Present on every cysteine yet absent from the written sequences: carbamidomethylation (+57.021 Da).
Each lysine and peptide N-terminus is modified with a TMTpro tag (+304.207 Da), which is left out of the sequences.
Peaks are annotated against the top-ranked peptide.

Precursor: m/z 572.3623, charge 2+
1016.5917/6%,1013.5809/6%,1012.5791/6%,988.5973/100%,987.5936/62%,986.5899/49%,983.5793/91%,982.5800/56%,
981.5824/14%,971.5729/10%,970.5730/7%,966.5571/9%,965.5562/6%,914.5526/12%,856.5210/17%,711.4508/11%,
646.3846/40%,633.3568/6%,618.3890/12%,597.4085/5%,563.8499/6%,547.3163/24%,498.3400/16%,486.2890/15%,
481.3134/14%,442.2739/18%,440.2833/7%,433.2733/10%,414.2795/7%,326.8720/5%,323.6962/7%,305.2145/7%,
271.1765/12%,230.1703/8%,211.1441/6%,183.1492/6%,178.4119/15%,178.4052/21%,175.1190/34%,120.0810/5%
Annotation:
175.12 → y1
271.18 → y2-NH3
305.21 → intact tag
433.27 → b1
481.31 → y4-NH3
498.34 → y4
547.32 → b2
563.85 → precursor-NH3++
597.41 → y5
618.39 → a3
646.38 → b3
711.45 → y6
856.52 → b5
Proposed peptides: {"QNVPIIR": 0.99}
PTMs: only the fixed ones; Precursor error: +0.4 ppm; Share of listed intensity explained: 27%; Cleavages seen: 5 of 6; Protein's organism: Homo sapiens; Residues the ladder does not order: P4-I5

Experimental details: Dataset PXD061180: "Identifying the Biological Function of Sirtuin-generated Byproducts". This one is from Homo sapiens. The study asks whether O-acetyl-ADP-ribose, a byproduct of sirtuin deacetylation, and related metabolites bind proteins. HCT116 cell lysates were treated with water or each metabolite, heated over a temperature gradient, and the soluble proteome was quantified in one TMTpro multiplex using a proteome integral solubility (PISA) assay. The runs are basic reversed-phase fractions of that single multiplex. Protease: trypsin. Peptides were fragmented with HCD and the spectra were recorded on Orbitrap Fusion Lumos.